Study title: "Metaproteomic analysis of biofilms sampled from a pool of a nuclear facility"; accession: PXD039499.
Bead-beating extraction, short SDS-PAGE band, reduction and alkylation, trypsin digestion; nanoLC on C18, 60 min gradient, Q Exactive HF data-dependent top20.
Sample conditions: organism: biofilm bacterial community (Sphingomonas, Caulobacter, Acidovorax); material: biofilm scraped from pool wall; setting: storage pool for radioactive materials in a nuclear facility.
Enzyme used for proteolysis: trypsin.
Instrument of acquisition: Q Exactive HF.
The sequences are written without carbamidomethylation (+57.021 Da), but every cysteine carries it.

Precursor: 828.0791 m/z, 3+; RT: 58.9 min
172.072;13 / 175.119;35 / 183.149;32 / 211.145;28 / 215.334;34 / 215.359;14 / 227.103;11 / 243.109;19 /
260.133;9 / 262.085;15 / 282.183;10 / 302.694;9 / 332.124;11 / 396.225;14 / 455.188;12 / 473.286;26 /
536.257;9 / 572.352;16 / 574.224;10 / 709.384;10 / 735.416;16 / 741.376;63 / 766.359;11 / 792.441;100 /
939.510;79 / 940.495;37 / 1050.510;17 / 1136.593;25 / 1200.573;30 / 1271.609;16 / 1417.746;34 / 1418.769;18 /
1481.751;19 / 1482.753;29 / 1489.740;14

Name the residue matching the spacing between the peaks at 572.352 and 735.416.
A residue mass of 163.063, that of tyrosine (Y), matches the observed gap of 163.064.

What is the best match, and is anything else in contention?
GNAQTVEAMVPLANM(+15.99)FGYVNALR
Confidence in the match: 0.99
Runners-up: none

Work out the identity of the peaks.
b2+ 172.072
y1+ 175.119
int(PL-CO) 183.149
int(PL) 211.145
b3+ 243.109
int(NM(+15.99)) 262.085
int(PLA) 282.183
int(PLAN) 396.225
b5-NH3+ 455.188
y4+ 473.286
y5+ 572.352
y13-CH4SO++ 709.384
y6+ 735.416
y13++ 741.376
y7+ 792.441
y8+ 939.510
y10-CH4SO+ 1136.593
y10+ 1200.573
y11+ 1271.609
y13+ 1481.751
y13+ isotope 1482.753

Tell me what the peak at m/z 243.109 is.
The annotation at m/z 243.109 is b3+, which stands for the first 3 residues (GNA), charge 1+.

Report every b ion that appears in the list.
b2 and b3.

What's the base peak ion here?
The peak at m/z 792.441 comes from y7+, that is, the last 7 residues (GYVNALR), charge 1+.